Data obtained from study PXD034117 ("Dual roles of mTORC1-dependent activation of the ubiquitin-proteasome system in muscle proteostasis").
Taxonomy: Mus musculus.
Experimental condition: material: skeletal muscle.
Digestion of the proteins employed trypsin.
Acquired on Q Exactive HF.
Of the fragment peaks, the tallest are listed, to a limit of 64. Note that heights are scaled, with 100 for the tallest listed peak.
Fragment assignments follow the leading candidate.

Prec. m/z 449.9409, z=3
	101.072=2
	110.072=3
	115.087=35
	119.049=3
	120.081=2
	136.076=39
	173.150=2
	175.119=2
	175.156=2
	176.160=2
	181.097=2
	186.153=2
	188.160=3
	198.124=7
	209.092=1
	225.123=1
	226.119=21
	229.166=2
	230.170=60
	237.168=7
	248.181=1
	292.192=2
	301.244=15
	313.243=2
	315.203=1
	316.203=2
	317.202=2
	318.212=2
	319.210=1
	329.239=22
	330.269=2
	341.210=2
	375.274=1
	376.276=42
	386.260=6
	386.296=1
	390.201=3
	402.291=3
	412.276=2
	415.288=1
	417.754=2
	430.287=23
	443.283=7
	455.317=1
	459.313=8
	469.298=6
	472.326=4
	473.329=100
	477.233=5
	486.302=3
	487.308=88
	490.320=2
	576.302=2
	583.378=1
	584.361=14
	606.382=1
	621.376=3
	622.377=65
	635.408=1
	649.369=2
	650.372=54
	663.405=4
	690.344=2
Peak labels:
y1 +K(tmt) 376.276
y2 +P 473.329
y2++ 237.168
b1 +(tmt)-V 329.239
b2 +T 430.287
b3 +G 487.308
b4 +Y 650.372
y2-H2O 455.317
y3-H2O 583.378
y3-NH3 584.361
y4-NH3++ 341.210
b2-H2O 412.276
b3-H2O 469.298
a1 301.244
a2 402.291
a3 459.313
a4 622.377
int. PQ-CO 198.124
int. PQ 226.119
imm. Q 101.072
imm. Y 136.076
whole tag 230.170
Rank 1: (tmt)-VTGYPQPK(tmt)
Estimated confidence: secure, 99%
PTMs: a TMT 6/10/11-plex tag on the N-terminus and a TMT 6/10/11-plex tag on K8
Calculated monoisotopic mass: 1346.7964 Da
Backbone bonds with an ion: 6 of 7
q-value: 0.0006
Protein match: Titin (Ttn, A2ASS6)
Protein positions: 1870-1877
Protein's organism: Mus musculus
Order not fixed by the main ion series: P5-Q6